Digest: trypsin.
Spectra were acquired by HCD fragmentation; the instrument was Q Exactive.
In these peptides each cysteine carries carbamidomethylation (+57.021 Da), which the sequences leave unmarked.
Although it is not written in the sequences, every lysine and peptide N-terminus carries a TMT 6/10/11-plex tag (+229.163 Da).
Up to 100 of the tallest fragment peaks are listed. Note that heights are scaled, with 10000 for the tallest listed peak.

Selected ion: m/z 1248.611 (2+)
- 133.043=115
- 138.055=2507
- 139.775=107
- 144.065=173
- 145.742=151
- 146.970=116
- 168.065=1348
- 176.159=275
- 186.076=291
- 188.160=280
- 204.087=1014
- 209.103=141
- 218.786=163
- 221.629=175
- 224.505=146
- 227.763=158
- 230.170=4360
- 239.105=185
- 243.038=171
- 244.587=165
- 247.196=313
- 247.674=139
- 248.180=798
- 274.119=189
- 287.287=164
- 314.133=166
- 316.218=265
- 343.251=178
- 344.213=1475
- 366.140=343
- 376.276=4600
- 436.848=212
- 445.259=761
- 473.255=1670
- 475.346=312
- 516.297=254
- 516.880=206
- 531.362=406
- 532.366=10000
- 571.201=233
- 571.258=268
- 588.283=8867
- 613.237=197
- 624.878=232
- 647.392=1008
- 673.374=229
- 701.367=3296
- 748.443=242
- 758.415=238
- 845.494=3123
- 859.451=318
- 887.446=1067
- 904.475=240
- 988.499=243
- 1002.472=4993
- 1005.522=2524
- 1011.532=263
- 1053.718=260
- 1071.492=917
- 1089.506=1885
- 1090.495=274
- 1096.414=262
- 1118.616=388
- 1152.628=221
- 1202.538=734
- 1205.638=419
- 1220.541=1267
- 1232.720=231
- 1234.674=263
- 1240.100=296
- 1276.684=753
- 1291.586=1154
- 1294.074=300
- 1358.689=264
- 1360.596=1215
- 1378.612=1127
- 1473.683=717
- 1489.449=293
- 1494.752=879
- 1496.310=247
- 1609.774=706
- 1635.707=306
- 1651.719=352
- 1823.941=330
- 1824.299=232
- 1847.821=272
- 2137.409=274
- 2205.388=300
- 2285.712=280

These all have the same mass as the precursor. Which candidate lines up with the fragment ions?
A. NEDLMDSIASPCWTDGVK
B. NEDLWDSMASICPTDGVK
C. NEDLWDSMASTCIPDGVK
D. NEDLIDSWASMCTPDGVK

Answer: B
Matching the b and y ions to the spectrum gives 9 for A, 23 for B, 19 for C and 11 for D.

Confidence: 99%
Fragment annotation: 133.043 Imm-C(cam), 230.170 whole tag, 314.133 internal PTD, 316.218 a1, 344.213 b1, 376.276 y1, 445.259 a2, 473.255 b2, 475.346 y2, 532.366 y3, 571.258 b3-NH3, 588.283 b3, 647.392 y4, 673.374 a4, 701.367 b4, 748.443 y5, 845.494 y6, 859.451 a5, 887.446 b5, 988.499 y7-NH3, 1002.472 b6, 1005.522 y7, 1071.492 b7-H2O, 1089.506 b7, 1118.616 y8, 1202.538 b8-H2O, 1205.638 y9, 1220.541 b8, 1240.100 precursor-NH3 2+, 1276.684 y10, 1291.586 b9, 1360.596 b10-H2O, 1378.612 b10, 1473.683 b11-H2O, 1494.752 y12, 1609.774 y13, 1651.719 b12